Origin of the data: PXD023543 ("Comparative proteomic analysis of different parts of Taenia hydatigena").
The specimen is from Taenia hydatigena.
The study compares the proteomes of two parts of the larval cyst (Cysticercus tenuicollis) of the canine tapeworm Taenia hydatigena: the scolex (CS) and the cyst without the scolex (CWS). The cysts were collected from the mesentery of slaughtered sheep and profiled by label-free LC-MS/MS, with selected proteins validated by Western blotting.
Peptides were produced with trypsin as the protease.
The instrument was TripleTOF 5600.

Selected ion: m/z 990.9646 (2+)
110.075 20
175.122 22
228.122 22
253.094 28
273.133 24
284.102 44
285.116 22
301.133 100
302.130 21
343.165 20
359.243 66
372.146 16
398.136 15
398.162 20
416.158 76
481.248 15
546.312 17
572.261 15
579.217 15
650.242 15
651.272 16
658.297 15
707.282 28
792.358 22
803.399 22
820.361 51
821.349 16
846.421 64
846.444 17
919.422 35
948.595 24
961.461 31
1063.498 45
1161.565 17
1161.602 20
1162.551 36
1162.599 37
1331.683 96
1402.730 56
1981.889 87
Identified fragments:
- 175.122: y(1) +R
- 359.243: y(3) +AI
- 846.421: y(8)
- 961.461: y(9) +D
- 1161.565: y(11) +VT
- 1331.683: y(13) +GI
- 1402.730: y(14) +A
- 301.133: b(2) +YH
- 416.158: b(3) +D
- 579.217: b(4) +Y
- 707.282: b(6) +AG
- 820.361: b(7) +I
- 919.422: b(8) +V
- 273.133: a(2)
- 253.094: int. HD
Best hit: YHDYAGIVTDATEADAIR
ID confidence: very strong, 99%
Next best: none close
Precursor error: -4.0 ppm
Matched intensity: 53%
Bonds covered: 11 of 17
Protein match: Aldolase_II domain-containing protein (TASK_LOCUS7468, A0A0R3WAA7)
Location: 178-195
Precursor neutral mass: 1979.915 Da
Order taken from the database: Y1-H2, A11-D15, A16-I17